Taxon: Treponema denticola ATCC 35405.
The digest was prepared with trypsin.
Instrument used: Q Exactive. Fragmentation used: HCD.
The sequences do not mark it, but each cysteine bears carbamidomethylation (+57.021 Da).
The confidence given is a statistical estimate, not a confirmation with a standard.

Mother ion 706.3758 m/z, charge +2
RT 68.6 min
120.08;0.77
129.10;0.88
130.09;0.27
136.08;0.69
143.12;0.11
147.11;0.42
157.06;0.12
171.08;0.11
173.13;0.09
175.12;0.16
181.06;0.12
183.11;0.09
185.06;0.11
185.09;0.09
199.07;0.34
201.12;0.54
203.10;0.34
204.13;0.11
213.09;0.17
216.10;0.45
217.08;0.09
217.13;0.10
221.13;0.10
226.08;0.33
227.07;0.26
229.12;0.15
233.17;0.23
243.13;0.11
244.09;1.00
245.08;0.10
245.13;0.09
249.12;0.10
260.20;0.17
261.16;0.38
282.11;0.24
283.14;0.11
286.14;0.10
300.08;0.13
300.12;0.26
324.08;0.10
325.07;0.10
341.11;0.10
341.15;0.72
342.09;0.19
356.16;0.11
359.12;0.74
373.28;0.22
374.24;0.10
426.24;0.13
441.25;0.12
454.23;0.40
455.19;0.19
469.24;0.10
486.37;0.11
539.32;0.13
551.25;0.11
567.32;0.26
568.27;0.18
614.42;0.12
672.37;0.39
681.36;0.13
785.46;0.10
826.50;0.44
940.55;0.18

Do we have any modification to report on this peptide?
No reportable modification.

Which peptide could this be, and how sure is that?
NEDINPDQILLK
Assignment confidence: 0.99

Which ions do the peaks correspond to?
[(129.10, "y1-H2O"), (130.09, "y1-NH3"), (147.11, "y1"), (216.10, "a2"), (226.08, "b2-H2O"), (227.07, "b2-NH3"), (244.09, "b2"), (260.20, "y2"), (341.11, "b3-H2O"), (341.15, "int. PDQ"), (342.09, "b3-NH3"), (359.12, "b3"), (373.28, "y3"), (454.23, "int. PDQI"), (455.19, "int. NPDQ"), (486.37, "y4"), (567.32, "int. PDQIL"), (614.42, "y5"), (826.50, "y7"), (940.55, "y8")]

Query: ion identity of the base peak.
Assignment for m/z 244.09: b2, i.e. the first 2 residues (NE), charge 1+.

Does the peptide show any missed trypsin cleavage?
None present.